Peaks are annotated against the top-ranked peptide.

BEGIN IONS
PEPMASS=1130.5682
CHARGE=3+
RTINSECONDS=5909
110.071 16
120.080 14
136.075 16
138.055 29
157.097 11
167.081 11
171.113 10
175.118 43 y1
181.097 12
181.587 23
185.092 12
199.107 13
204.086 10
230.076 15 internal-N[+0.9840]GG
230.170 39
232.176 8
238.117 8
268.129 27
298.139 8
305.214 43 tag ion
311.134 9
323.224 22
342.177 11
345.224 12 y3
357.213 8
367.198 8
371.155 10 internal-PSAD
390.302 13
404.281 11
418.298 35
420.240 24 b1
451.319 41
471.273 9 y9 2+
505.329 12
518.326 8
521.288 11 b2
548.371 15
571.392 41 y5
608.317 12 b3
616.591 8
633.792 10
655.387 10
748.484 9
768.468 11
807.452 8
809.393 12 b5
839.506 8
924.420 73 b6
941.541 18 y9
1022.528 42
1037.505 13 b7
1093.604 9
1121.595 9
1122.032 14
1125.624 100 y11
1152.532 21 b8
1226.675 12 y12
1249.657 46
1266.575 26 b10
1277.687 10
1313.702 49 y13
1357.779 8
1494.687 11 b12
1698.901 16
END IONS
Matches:
1. [+304.2071]-DTSSNDIN[+0.9840]GGVEPTPSTVSTPSPSADLLGLR - almost certain, 99%
Mods: a TMTpro tag on the N-terminus and deamidation on N8 | Calculated monoisotopic mass: 3388.6806 Da | Precursor mass error: +0.6 ppm | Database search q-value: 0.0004 | Protein: AP-2 complex subunit alpha-1 (Ap2a1, P17426) | Protein positions: 634-664 | Species: Mus musculus | Neutral mass: 3388.683 Da | Order taken from the database: S4-N5, V11-E12, P13-V18, P21-S22, P23-D26, G29-L30

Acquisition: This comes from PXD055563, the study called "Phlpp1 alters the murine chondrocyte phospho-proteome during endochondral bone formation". In terms of species, the sample is from Mus musculus. Experimental condition: material: chondrocytes; extract: total protein (unenriched); fraction: 03. Digestion: trypsin. The instrument was Orbitrap Fusion Lumos.